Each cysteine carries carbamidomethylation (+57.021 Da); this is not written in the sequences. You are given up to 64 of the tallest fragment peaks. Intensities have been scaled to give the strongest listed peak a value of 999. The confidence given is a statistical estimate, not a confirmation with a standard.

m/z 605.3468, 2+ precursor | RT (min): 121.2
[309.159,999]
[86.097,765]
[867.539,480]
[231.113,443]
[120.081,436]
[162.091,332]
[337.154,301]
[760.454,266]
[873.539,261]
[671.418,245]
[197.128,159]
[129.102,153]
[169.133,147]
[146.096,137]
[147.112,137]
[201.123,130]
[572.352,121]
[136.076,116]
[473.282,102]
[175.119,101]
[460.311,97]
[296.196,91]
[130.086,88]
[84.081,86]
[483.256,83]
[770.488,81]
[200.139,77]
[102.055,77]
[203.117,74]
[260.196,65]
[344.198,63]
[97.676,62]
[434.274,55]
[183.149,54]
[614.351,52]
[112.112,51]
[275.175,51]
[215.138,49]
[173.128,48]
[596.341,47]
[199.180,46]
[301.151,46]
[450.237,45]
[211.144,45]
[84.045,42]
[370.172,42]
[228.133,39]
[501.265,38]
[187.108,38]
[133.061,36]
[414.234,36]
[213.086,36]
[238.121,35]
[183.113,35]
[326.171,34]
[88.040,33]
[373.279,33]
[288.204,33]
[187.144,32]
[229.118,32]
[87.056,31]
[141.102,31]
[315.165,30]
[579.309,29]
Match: (+26.02)-FYISNVSLIK
Assignment confidence: 0.85
Competing matches: none
Matched intensity: 55%; Backbone bonds with an ion: 6 of 9; Order taken from the database: F1-Y2, S4-V6
Explained peaks:
84.081: imm K-NH3
86.097: imm L/I
87.056: imm N
120.081: imm F
129.102: y(1)-H2O
130.086: y(1)-NH3
136.076: imm Y
146.096: a(1)
147.112: y(1)
173.128: internal IS-CO
183.113: internal IS-H2O
187.108: internal VS
201.123: internal IS
260.196: y(2)
301.151: internal SNV
309.159: a(2)
315.165: internal ISN
337.154: b(2)
373.279: y(3)
414.234: internal ISNV
450.237: b(3)
460.311: y(4)
596.341: precursor-H2O++
760.454: y(7)
873.539: y(8)

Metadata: Proteins were subjected to digestion with trypsin. The instrument in this experiment was Q Exactive Plus; ions were fragmented by HCD.